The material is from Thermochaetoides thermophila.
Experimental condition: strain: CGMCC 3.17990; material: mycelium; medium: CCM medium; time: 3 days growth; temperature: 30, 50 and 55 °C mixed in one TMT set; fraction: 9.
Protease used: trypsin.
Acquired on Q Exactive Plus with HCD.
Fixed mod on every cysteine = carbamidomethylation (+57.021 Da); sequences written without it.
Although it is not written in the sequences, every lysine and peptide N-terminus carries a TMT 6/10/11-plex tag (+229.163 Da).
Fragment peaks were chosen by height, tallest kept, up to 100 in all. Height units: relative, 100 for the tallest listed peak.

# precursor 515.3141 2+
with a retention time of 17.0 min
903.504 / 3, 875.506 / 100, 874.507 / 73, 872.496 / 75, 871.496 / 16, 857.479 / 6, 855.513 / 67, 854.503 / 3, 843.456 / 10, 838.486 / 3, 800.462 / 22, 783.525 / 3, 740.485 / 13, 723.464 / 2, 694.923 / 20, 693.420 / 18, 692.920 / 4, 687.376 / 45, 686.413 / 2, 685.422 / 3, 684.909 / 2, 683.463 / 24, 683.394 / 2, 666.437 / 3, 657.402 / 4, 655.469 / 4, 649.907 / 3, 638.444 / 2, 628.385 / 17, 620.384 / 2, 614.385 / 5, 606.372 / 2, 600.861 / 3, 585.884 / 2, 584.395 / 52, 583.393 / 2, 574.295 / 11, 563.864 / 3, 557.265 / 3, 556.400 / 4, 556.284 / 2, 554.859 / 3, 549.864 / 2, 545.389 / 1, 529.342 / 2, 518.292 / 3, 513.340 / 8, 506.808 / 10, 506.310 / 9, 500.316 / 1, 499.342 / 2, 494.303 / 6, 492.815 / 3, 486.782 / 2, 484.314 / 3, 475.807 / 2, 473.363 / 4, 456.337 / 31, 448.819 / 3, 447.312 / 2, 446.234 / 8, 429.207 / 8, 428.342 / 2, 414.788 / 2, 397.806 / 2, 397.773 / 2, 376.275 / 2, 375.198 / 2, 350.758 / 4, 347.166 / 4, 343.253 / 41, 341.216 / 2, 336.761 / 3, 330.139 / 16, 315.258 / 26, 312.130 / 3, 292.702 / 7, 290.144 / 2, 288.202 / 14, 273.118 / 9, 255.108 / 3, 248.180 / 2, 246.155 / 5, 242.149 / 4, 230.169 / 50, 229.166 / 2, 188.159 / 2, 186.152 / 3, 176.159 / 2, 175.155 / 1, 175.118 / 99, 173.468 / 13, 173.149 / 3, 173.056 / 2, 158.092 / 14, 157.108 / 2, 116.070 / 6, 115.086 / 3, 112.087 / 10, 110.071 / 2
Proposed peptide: IIQVGDR
How sure: 0.99
Precursor mass error: -4.4 ppm
Share of listed intensity explained: 52%
Backbone bonds with an ion: 6 of 6
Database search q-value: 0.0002
Protein match: C-1-tetrahydrofolate synthase, cytoplasmic (CTHT_0045900, G0S9H4)
Protein's organism: Chaetomium thermophilum
Measured neutral mass: 1028.614 Da
Order taken from the database: none
Annotated peaks:
* 175.118 = y1
* 290.144 = y2
* 347.166 = y3
* 446.234 = y4
* 574.295 = y5
* 687.376 = y6
* 343.253 = b1
* 456.337 = b2
* 584.395 = b3
* 683.463 = b4
* 740.485 = b5
* 855.513 = b6
* 157.108 = y1-H2O
* 158.092 = y1-NH3
* 273.118 = y2-NH3
* 330.139 = y3-NH3
* 429.207 = y4-NH3
* 556.284 = y5-H2O
* 557.265 = y5-NH3
* 666.437 = b4-NH3
* 723.464 = b5-NH3
* 838.486 = b6-NH3
* 315.258 = a1
* 428.342 = a2
* 556.400 = a3
* 655.469 = a4
* 506.310 = p-H2O 2+
* 173.056 = GD internal
* 242.149 = IQ internal
* 341.216 = IQV internal
* 112.087 = imm R-NH3
* 230.169 = tag ion
* 506.808 = p-H2O 2+ M+1